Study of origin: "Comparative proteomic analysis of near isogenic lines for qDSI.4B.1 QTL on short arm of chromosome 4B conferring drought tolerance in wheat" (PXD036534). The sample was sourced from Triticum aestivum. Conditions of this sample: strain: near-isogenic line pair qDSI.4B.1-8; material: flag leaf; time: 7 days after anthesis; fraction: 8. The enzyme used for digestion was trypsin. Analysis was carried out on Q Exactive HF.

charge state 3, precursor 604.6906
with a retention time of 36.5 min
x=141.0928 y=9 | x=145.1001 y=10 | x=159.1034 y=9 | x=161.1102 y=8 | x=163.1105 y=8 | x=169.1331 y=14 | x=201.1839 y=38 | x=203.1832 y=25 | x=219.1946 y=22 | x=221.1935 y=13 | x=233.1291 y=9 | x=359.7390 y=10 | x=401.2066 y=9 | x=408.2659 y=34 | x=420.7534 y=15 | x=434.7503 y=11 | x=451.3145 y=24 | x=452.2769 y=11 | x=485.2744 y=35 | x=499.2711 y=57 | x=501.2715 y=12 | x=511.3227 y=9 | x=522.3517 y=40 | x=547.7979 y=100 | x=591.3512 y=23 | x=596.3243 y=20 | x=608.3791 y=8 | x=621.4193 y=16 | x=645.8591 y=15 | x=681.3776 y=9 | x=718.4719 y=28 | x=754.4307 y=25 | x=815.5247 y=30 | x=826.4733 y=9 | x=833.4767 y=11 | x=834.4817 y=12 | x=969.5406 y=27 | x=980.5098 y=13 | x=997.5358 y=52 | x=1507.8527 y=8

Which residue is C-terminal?
It is lysine (K).

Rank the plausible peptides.
(itraq8)-FRPYEPPVAK(itraq8)
Estimated probability: 99%
Next best: n/a

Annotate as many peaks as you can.
451.3145: y1
522.3517: y2
621.4193: y3
718.4719: y4
359.7390: y4^2+
815.5247: y5
408.2659: y5^2+
452.2769: b1
608.3791: b2
434.7503: b4^2+
997.5358: b5
499.2711: b5^2+
547.7979: b6^2+
596.3243: b7^2+
645.8591: b8^2+
681.3776: b9^2+
591.3512: b2-NH3
980.5098: b5-NH3
969.5406: a5

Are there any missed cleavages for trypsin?
The peptide contains none.

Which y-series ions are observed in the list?
y1, y2, y3, y4 and y5.

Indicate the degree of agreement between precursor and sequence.
We calculate m/z 604.6924, so the error is -3.1 ppm.

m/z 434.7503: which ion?
The peak at m/z 434.7503 belongs to b4^2+, i.e. the first 4 residues (FRPY), charge 2+.